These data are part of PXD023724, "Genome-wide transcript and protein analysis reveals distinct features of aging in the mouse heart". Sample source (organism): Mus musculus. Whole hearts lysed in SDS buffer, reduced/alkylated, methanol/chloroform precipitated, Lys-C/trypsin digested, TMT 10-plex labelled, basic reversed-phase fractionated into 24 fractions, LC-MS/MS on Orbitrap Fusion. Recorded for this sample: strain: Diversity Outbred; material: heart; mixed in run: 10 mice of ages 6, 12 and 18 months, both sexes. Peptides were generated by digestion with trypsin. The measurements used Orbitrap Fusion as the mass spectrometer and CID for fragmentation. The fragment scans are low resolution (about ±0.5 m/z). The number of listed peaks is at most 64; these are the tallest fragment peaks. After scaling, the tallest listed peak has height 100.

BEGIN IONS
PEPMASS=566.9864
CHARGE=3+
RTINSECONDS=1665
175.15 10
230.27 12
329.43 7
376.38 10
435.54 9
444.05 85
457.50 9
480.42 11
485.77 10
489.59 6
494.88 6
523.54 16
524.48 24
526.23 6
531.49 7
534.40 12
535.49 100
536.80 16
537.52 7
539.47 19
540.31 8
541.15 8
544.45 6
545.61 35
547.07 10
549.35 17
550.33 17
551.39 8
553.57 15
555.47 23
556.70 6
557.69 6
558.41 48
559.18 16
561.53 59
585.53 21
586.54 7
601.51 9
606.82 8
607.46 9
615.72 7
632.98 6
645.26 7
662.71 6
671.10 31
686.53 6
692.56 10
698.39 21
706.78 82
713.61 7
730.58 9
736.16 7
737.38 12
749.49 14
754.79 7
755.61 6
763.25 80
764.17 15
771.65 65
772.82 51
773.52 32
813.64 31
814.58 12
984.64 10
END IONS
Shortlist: {"(tmt)-VQQLDRENQALR": "secure"}
Molecular formula: C68[13C]4H124N23[15N]O23
Theoretical neutral mass: 1697.9376 Da
Mass error: -0.1 ppm
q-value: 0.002
Source protein: FYVE and coiled-coil domain-containing protein 1 (Fyco1, Q8VDC1)
Taxon: Mus musculus
Order taken from the database: L4-D5
Fragment ions:
175.15	y1
329.43	b1
444.05	y7²⁺
457.50	b2
485.77	b6²⁺
585.53	b3
586.54	b3 isotope
601.51	y5
606.82	b8²⁺
671.10	b9²⁺
706.78	b10²⁺
730.58	y6
763.25	b11²⁺
813.64	b5
814.58	b5 isotope
984.64	y8-NH3